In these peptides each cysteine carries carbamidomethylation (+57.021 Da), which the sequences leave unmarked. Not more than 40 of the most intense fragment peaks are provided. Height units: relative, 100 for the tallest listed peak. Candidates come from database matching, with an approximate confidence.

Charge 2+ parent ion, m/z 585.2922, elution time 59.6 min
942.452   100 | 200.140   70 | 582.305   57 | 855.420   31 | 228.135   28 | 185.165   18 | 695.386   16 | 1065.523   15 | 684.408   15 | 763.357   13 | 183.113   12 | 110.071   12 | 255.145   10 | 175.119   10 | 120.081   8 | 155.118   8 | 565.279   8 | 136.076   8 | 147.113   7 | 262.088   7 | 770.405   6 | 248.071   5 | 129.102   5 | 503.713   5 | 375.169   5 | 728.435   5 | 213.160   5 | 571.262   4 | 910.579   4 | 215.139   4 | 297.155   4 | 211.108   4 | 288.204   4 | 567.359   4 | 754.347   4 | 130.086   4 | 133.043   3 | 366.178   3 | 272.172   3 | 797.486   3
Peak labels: y1 +R at 175.119, y4 +PYF at 582.305, y5 +I at 695.386, y6 +C at 855.420, y7 +S at 942.452, b2 +NL at 228.135, y4-17 at 565.279, b2-17 at 211.108, b3-18 at 297.155, a2 at 200.140, SC internal at 248.071, Imm-F at 120.081, Imm-C(cam) at 133.043, Imm-Y at 136.076
Best hit: NLSCIPYFR
Conf.: secure
Chemical formula: C53H80N14O14S; Intensity explained: 65%; Bond coverage: 5 of 8; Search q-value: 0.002; Organism: Mus musculus; Observed mass: 1168.570 Da

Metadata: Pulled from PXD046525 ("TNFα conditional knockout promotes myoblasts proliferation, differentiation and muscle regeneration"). Taxonomy: Mus musculus. Experimental condition: material: primary myoblasts; genotype: floxed control (Tnf flox); time: 2 days differentiation; extract: nuclear protein fraction. Digestion of the proteins employed trypsin. Note that the data were acquired on Orbitrap Exploris 480 with HCD fragmentation.